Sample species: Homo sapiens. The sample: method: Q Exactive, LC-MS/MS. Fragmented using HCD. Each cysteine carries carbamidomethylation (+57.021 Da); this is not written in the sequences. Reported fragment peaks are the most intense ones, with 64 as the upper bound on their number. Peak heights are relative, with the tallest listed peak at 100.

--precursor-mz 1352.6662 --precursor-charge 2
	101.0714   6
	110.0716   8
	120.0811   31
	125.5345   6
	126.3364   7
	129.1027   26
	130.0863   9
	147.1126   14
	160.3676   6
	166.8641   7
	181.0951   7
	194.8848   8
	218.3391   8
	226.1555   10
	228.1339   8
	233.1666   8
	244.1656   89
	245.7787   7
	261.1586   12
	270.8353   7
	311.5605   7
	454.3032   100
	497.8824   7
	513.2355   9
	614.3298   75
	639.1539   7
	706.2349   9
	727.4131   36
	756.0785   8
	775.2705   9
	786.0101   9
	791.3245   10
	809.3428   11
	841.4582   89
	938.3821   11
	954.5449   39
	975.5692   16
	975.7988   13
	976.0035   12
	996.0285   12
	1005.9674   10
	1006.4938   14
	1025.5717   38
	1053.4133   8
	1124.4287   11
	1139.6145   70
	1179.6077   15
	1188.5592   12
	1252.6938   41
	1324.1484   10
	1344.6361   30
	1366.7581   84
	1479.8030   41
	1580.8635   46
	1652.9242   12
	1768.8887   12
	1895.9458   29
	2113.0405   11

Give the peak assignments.
147.11 = y1; 244.17 = y2; 454.30 = y4; 614.33 = y5; 727.41 = y6; 841.46 = y7; 954.54 = y8; 1025.57 = y9; 1139.61 = y10; 1252.69 = y11; 1366.76 = y12; 1479.80 = y13; 1580.86 = y14; 1895.95 = y17; 261.16 = b2; 809.34 = b8; 938.38 = b9; 1053.41 = b10; 1124.43 = b11; 129.10 = y1-H2O; 130.09 = y1-NH3; 226.16 = y2-H2O; 791.32 = b8-H2O; 233.17 = a2; 228.13 = int LN; 120.08 = imm F

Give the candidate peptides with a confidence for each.
FLSGGMSEEDATLNLNAINLCPLPK
How sure: 99%

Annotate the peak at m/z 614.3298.
Ion: y5. m/z: 614.3298. Corresponds to the last 5 residues (CPLPK), charge 1+.

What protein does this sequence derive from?
Fructose-bisphosphate aldolase B (ALDOB, P05062), residues 270 to 294.

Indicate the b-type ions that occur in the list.
b2, b8, b9, b10 and b11.